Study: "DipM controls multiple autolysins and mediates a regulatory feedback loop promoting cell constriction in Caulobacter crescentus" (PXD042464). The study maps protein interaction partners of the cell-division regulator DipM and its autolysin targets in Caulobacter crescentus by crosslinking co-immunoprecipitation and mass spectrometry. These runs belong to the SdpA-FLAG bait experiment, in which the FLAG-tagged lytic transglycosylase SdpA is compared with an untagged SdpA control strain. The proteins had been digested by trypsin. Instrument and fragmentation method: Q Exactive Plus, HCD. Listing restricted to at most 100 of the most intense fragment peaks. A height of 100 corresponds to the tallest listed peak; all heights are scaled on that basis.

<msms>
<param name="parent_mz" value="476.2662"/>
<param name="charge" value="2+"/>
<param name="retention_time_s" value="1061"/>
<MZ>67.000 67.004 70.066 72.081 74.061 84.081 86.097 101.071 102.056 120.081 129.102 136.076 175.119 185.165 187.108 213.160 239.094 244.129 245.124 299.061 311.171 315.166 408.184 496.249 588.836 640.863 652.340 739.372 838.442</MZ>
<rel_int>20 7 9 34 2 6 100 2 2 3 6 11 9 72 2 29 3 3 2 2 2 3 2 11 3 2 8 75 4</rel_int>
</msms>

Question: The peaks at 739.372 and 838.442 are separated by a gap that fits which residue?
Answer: The gap equals 99.070 and corresponds to valine (V), which has a residue mass of 99.068.

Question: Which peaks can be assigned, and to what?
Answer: 72.081 immonium V | 86.097 immonium L/I | 136.076 immonium Y | 175.119 y1 | 185.165 a2 | 187.108 int VS | 213.160 b2 | 244.129 int VSG | 245.124 y2-NH3 | 315.166 int SGVA | 408.184 y3-NH3 | 496.249 y4 | 652.340 y6 | 739.372 y7 | 838.442 y8

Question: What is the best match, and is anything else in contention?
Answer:
#1 IVSGVAYSR (prob. 99%)

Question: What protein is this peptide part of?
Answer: Aspartokinase (CCNA_00886, A0A0H3C6R1), residues 260 to 268.

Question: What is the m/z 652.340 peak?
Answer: m/z 652.340 corresponds to y6, i.e. the last 6 residues (GVAYSR), charge 1+.

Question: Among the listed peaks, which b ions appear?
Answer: b2.

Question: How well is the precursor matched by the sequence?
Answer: Expected m/z 476.2665; deviation -0.7 ppm.